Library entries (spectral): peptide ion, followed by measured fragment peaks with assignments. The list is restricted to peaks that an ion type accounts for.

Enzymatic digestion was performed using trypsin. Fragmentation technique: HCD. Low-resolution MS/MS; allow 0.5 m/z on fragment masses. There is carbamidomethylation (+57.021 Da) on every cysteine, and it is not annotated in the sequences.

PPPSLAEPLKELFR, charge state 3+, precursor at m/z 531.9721
• 167.2 | 3 = a(2)
• 195.2 | 4 = b(2)
• 435.3 | 3 = y(3)
• 451.8 | 13 = y(7)(2+) or b(9)(2+)
• 467.6 | 19 = y(12)(3+)
• 499.9 | 100 = y(13)(3+)
• 563.3 | 2 = b(6)
• 564.3 | 9 = y(4)
• 565.3 | 3 = y(4) iso1
• 608.6 | 4 = y(10)(2+)
• 652.0 | 6 = y(11)(2+)
• 692.2 | 17 = b(7) or y(5)
• 700.3 | 29 = y(12)(2+)
• 749.1 | 38 = y(13)(2+)
• 805.4 | 3 = y(6)
• 806.4 | 2 = y(6) iso1
• 902.4 | 8 = y(7) or b(9)
Certainty: firm, 99%